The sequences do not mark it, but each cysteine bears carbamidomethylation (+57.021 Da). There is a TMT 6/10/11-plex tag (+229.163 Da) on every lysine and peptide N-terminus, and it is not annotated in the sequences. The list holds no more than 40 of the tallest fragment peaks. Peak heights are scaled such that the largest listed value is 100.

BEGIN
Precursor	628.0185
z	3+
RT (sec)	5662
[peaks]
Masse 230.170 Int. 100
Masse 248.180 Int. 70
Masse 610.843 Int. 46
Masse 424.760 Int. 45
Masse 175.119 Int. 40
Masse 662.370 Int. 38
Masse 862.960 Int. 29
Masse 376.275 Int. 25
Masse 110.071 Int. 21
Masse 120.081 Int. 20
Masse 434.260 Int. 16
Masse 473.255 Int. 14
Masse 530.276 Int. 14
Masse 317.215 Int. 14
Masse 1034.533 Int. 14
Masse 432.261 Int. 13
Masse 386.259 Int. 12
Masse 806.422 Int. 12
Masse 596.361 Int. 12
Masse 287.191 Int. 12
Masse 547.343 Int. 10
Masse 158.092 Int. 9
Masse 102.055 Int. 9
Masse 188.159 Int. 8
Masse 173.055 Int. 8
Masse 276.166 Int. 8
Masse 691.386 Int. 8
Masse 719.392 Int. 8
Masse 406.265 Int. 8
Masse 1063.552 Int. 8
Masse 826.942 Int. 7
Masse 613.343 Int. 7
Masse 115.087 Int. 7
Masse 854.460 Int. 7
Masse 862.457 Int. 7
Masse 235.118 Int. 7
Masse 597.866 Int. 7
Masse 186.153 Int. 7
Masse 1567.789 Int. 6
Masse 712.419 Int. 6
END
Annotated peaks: 230.170 is cleaved tag, 610.843 is y9++, 424.760 is y5++, 175.119 is y1, 662.370 is b4, 120.081 is immonium F, 434.260 is b2, 1034.533 is b8, 806.422 is b6, 287.191 is b1, 547.343 is b3, 158.092 is y1-NH3, 173.055 is internal-DG, 276.166 is y2, 719.392 is b5, 406.265 is a2
Peptide matches:
1. GFLDGSLDKNTTR (99%)
Mods: only the fixed ones | Molecular formula: C76[13C]8H138N20[15N]2O26 | Calculated mass: 1881.0362 Da | Mass error: -1.3 ppm | Matched intensity: 55% | Taxon: Mus musculus | Precursor neutral mass: 1881.034 Da

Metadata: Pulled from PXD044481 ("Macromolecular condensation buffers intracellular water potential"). The analysed material came from Mus musculus. Lysis in urea, Lys-C/trypsin digestion, TMT10plex labelling, pooled, basic pH reverse-phase fractionation into 18 fractions, nanoLC-MS/MS on Q Exactive Plus, data-dependent acquisition. Conditions of this sample: material: primary lung fibroblasts; tmt channels: control, hypoosmotic, hyperosmotic, low temperature, high temperature (duplicates) mixed in one run. Enzyme: trypsin. Fragmentation used: HCD.